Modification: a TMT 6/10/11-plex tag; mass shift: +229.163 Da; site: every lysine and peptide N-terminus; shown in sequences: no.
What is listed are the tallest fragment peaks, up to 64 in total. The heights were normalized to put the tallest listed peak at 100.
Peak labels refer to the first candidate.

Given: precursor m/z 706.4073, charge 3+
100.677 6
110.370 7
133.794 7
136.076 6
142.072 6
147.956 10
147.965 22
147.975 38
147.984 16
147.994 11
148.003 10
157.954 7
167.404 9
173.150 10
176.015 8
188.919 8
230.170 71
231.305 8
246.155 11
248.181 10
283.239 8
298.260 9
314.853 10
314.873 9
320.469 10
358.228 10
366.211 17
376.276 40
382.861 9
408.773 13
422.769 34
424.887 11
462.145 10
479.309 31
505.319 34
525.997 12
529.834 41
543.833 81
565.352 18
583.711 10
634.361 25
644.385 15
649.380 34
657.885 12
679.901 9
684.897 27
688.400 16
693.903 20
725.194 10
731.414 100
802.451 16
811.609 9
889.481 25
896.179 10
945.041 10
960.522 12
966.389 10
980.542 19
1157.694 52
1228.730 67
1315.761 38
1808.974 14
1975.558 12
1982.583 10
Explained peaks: y1 376.276, y2 505.319, y3 634.361, y4 731.414, y4++ 366.211, y5 802.451, y6 889.481, y7 960.522, b1 358.228, b3++ 422.769, b4++ 479.309, b5++ 543.833, b6 1157.694, b7 1228.730, b8 1315.761, b9++ 693.903, b8-H2O++ 649.380, b9-H2O++ 684.897, tag ion 230.170
Best candidate: QKELEAASAPEEK
How sure: 99%
Molecular formula: C84[13C]12H160N19[15N]3O30
Matched intensity: 58%
Cleavages seen: 11 of 12
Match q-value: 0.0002
Species: Canis lupus
Neutral mass: 2116.200 Da

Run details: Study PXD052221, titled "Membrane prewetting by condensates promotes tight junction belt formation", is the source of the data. Taxonomy: Canis lupus familiaris. Recorded for this sample: strain: MDCK-II. Protease used: trypsin. Spectrometer: Orbitrap Fusion Lumos.